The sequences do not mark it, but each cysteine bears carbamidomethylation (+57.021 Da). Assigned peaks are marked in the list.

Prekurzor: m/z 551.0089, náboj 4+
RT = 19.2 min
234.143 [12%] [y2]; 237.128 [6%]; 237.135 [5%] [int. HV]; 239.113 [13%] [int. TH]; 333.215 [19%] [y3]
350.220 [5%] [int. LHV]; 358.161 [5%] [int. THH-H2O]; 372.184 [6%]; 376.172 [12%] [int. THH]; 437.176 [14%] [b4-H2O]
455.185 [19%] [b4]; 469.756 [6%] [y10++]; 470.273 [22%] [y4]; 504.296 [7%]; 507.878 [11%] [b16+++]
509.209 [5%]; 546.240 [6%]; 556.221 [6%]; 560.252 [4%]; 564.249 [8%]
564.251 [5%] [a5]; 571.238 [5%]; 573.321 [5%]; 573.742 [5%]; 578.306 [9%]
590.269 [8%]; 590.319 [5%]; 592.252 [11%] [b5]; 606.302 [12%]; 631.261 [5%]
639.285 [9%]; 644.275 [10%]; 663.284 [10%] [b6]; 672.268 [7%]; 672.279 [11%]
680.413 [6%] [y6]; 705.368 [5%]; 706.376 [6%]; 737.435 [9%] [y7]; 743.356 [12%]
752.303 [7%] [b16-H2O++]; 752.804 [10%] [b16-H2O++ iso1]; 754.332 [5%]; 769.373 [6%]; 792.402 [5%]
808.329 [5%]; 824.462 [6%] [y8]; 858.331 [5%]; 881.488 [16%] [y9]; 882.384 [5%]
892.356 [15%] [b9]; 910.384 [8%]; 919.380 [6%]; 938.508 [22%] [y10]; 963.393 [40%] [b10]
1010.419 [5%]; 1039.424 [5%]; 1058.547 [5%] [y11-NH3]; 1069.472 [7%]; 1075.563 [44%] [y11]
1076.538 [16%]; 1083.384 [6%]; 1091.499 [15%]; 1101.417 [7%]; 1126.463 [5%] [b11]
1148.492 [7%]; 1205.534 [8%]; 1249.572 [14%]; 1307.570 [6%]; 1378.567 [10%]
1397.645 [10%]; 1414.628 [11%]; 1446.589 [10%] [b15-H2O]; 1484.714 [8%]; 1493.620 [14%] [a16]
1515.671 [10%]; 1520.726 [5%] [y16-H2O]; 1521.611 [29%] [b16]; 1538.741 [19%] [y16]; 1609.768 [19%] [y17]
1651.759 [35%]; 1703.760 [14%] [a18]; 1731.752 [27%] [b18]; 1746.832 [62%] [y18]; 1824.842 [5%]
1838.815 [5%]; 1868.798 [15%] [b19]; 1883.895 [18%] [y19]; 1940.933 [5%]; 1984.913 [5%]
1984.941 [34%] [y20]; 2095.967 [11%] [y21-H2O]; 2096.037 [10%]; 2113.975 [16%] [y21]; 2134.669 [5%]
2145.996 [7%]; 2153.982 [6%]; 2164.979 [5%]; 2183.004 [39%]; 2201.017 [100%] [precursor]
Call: SETHHAGGDAYHGGSGPLHVSK
Assignment confidence: 99%
Formula: C93H137N31O32 | Monoisotopic mass: 2200.0046 Da | Bond coverage: 17 of 21 | Protein's organism: Caulobacter vibrioides | Precursor neutral mass: 2200.006 Da | Residues the ladder does not order: G7-D9, P17-L18, S21-K22

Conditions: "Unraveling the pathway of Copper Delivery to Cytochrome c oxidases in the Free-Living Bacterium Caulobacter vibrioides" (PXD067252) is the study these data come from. Taxonomy: Caulobacter vibrioides NA1000. Experimental condition: strain: NA1000; material: whole cells. The peptides result from digestion with trypsin. Mass spectrometer used: timsTOF Pro.